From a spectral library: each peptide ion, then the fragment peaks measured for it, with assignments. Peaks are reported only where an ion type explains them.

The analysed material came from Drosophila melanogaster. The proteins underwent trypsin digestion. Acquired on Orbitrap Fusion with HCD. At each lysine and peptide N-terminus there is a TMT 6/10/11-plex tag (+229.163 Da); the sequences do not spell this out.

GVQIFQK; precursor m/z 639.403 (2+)
```text
120.081 = 0.04 = imm F
228.134 = 0.04 = internal VQ
230.170 = 1.00 = tag ion
259.196 = 0.07 = a1
287.191 = 0.36 = b1
358.265 = 0.37 = a2
376.275 = 0.46 = y1
386.260 = 0.43 = b2
486.323 = 0.18 = a3
487.307 = 0.08 = y2-NH3
504.334 = 0.35 = y2
514.318 = 0.96 = b3
599.407 = 0.24 = a4
627.403 = 0.55 = b4
630.889 = 0.13 = parent-NH3++
651.402 = 0.66 = y3
746.476 = 0.09 = y4-H2O
764.487 = 0.30 = y4
774.471 = 0.35 = b5
874.535 = 0.10 = a6
875.518 = 0.08 = y5-NH3
892.546 = 0.25 = y5
902.529 = 0.22 = b6
991.614 = 0.08 = y6
```
Confidence: confident

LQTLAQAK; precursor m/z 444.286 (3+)
```text
200.103 = 0.06 = internal AQ
230.170 = 0.31 = tag ion
315.259 = 0.11 = a1
343.254 = 0.34 = b1
376.275 = 0.59 = y1
447.313 = 0.76 = y2
471.313 = 0.70 = b2
544.366 = 0.26 = a3
554.350 = 0.34 = b3-H2O
557.362 = 0.04 = y3-H2O
558.345 = 0.26 = y3-NH3
572.361 = 1.00 = b3
575.371 = 0.27 = y3
629.382 = 0.06 = y4-NH3
646.409 = 0.21 = y4
657.450 = 0.11 = a4
667.434 = 0.06 = b4-H2O
685.445 = 0.30 = b4
756.482 = 0.10 = b5
```
Confidence: confident

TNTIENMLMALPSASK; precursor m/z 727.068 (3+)
```text
157.097 = 0.03 = internal PS-CO
185.092 = 0.03 = internal PS
217.137 = 0.02 = internal ML-CO
226.082 = 0.05 = internal EN-H2O
230.170 = 0.12 = tag ion
244.093 = 0.09 = internal EN
245.132 = 0.03 = internal ML
359.718 = 0.08 = y5++
376.275 = 0.10 = y1
445.261 = 0.02 = b2
463.308 = 0.17 = y2
534.345 = 0.15 = y3
546.308 = 0.14 = b3
603.366 = 0.02 = y4-H2O
621.377 = 0.22 = y4
631.397 = 0.02 = a4
659.393 = 0.23 = b4
700.419 = 0.04 = y5-H2O
718.430 = 1.00 = y5
788.435 = 0.23 = b5
831.514 = 0.05 = y6
874.483 = 0.02 = a6
902.478 = 0.62 = b6
902.547 = 0.03 = y7
1005.524 = 0.04 = a7
1033.519 = 0.35 = b7
1146.603 = 0.13 = b8
1277.643 = 0.03 = b9
1278.646 = 0.04 = b9 isotope
1348.680 = 0.02 = b10
1349.683 = 0.03 = b10 isotope
```
Confidence: confident